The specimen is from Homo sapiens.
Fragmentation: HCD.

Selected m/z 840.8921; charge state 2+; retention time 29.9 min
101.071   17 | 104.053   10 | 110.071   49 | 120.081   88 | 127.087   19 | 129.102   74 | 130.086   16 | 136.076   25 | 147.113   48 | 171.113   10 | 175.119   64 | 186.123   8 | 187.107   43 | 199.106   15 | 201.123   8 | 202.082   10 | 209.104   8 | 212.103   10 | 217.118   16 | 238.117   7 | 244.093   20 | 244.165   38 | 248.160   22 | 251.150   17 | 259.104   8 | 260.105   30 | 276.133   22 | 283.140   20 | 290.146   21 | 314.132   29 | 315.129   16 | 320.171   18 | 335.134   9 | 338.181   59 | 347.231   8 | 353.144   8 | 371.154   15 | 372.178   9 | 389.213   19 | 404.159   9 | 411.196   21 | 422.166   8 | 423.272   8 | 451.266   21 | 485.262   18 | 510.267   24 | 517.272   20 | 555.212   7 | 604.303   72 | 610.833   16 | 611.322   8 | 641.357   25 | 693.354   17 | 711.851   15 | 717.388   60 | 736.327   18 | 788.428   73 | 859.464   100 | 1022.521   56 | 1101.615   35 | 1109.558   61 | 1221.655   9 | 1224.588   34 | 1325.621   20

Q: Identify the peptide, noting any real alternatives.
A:
#1 SNGPTDSYAAISQVDR, very high, 99%

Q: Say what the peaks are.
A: 859.464 is y8, 788.428 is y7, 604.303 is y5, 175.119 is y1, 1109.558 is y10, 717.388 is y6, 1022.521 is y9, 1224.588 is y11, 314.132 is internal-PTD, 136.076 is imm Y, 290.146 is y2, 1325.621 is y12, 517.272 is y4, 389.213 is y3, 101.071 is imm Q, 711.851 is y13++, 371.154 is internal-GPTD, 202.082 is b2, 259.104 is b3, 555.212 is b6-NH3